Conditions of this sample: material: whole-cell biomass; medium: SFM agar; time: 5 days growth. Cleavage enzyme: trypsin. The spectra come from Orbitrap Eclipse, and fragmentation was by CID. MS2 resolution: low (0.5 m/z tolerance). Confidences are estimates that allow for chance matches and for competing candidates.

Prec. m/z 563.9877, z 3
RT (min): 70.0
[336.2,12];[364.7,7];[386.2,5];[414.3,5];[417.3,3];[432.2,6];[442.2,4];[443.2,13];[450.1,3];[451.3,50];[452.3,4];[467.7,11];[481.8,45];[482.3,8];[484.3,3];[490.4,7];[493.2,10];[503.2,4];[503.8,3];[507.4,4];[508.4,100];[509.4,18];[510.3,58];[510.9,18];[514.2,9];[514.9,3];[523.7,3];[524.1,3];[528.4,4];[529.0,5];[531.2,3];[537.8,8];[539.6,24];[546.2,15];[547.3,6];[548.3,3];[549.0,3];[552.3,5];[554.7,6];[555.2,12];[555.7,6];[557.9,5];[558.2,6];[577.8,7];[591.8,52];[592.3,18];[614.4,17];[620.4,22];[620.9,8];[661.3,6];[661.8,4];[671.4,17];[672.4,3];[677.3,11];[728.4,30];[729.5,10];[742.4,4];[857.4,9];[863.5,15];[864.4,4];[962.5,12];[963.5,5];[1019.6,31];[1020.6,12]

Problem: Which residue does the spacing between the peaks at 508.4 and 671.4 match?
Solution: Delta = 163.0; match: tyrosine (Y) (residue mass 163.1).

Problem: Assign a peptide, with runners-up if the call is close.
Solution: (+304.21)-LIC(+57.02)GDVGYGK(+304.21)
How sure: 0.99

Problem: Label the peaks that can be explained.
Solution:
m/z 336.2: y3²⁺
m/z 364.7: y4²⁺
m/z 414.3: y5²⁺
m/z 451.3: y1
m/z 452.3: y1+i
m/z 481.8: b6²⁺
m/z 508.4: y2
m/z 509.4: y2+i
m/z 510.3: b7²⁺
m/z 591.8: b8²⁺
m/z 620.4: b9²⁺
m/z 671.4: y3
m/z 672.4: y3+i
m/z 728.4: y4
m/z 729.5: y4+i
m/z 863.5: b5
m/z 864.4: b5+i
m/z 962.5: b6
m/z 963.5: b6+i
m/z 1019.6: b7
m/z 1020.6: b7+i

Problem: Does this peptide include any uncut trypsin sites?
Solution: Missed cleavages: none.

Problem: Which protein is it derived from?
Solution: Transcription-repair-coupling factor (mfd, A0A291QA05), residues 651 to 660.

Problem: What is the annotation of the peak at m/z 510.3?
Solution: The ion at m/z 510.3 is b7²⁺, corresponding to the first 7 residues (LICGDVG), charge 2+.